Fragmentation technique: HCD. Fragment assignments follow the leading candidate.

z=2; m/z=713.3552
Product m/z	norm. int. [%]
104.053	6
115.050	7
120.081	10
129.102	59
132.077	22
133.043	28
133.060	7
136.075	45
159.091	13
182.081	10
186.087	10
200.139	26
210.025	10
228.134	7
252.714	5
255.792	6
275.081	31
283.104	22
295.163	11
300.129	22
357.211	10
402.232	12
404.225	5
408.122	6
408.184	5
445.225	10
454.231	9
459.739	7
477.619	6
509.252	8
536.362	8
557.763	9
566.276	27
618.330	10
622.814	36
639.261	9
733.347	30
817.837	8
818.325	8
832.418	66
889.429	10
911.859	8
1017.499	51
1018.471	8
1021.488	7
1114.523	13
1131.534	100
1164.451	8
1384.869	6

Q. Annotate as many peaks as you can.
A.
| m/z | ion |
|---|---|
| 182.081 | y_1 |
| 295.163 | y_2 |
| 357.211 | b_3 |
| 618.330 | b_5 |
| 733.347 | b_6 |
| 832.418 | b_7 |
| 889.429 | b_8 |
| 445.225 | b_8++ |
| 1017.499 | b_9 |
| 509.252 | b_9++ |
| 1131.534 | b_10 |
| 566.276 | b_10++ |
| 622.814 | b_11++ |
| 454.231 | b_4-NH3 |
| 1114.523 | b_10-NH3 |
| 557.763 | b_10-NH3++ |
| 186.087 | int. GQ |
| 200.139 | int. NI-CO |
| 228.134 | int. NI |
| 300.129 | int. GQN |
| 120.081 | F immonium |
| 136.075 | Y immonium |

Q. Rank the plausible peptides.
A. KVENFDVGQNIY 99%